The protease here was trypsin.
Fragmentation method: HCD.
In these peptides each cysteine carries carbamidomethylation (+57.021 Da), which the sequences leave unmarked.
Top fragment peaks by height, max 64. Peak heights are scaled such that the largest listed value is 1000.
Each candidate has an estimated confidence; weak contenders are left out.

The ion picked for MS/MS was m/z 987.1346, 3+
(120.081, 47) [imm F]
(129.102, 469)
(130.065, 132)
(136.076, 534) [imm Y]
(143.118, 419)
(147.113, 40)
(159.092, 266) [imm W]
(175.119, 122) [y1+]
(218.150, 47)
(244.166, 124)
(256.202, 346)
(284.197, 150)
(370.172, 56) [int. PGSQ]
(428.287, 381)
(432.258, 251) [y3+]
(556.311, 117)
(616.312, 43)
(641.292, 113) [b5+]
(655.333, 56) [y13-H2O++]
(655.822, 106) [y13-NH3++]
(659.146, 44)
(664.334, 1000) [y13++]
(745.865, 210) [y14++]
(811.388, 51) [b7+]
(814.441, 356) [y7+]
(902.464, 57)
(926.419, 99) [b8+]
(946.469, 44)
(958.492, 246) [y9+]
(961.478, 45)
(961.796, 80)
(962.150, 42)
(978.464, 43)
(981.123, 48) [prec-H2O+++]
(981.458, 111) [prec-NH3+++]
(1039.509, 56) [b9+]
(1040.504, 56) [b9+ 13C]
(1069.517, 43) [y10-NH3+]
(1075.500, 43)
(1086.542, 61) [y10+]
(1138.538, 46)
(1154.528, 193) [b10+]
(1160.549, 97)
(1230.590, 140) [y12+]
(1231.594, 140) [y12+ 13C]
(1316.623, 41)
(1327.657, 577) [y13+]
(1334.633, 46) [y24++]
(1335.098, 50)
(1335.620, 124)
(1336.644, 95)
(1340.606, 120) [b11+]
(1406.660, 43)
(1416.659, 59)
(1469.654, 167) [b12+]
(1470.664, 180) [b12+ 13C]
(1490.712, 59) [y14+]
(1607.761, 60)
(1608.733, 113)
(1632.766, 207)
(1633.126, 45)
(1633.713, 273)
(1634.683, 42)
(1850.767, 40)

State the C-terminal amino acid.
R, arginine.

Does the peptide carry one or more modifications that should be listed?
Nope.

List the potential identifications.
1) KYSFDGLDLDWEYPGSQGSPAVDKER: almost certain

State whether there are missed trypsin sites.
2; cleavage was missed after K1 and K24.

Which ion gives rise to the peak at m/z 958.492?
At m/z 958.492 the ion is y9+, which denotes the last 9 residues (GSPAVDKER), charge 1+.

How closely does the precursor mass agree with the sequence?
Error +5.0 ppm vs. calculated m/z 987.1297.

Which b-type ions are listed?
b5, b7, b8, b9, b10, b11 and b12.